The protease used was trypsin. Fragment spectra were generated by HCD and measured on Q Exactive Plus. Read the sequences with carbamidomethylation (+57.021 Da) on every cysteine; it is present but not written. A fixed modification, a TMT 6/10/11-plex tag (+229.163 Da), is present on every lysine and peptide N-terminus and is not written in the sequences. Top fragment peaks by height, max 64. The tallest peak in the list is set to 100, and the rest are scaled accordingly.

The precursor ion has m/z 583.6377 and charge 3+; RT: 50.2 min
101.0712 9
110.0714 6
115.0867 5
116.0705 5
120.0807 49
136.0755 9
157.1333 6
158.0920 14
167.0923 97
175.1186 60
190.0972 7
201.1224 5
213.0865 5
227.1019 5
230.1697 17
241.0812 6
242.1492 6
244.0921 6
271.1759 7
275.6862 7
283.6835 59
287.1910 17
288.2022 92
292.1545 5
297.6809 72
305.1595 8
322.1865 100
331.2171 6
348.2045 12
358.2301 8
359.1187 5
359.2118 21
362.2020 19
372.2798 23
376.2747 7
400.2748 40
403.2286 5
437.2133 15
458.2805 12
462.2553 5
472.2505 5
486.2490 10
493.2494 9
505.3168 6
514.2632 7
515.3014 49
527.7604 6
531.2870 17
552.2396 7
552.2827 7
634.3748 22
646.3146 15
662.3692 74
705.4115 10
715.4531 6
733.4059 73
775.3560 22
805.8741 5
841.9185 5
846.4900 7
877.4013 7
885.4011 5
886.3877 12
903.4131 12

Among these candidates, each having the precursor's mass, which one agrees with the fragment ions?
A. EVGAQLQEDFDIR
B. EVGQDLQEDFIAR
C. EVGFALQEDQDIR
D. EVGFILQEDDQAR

Answer C: EVGFALQEDQDIR.

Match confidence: confident
Ion assignments: imm. Q at 101.0712, imm. F at 120.0807, y1-NH3 at 158.0920, y1 at 175.1186, intact tag at 230.1697, internal LQ at 242.1492, internal DQ at 244.0921, y2-NH3 at 271.1759, y2 at 288.2022, a1 at 331.2171, internal DQD at 359.1187, b1 at 359.2118, y3 at 403.2286, b2 at 458.2805, y4-NH3 at 514.2632, b3 at 515.3014, y4 at 531.2870, a4 at 634.3748, y5 at 646.3146, b4 at 662.3692, a5 at 705.4115, b5 at 733.4059, y6 at 775.3560, b6 at 846.4900, y7-H2O at 885.4011, y7-NH3 at 886.3877, y7 at 903.4131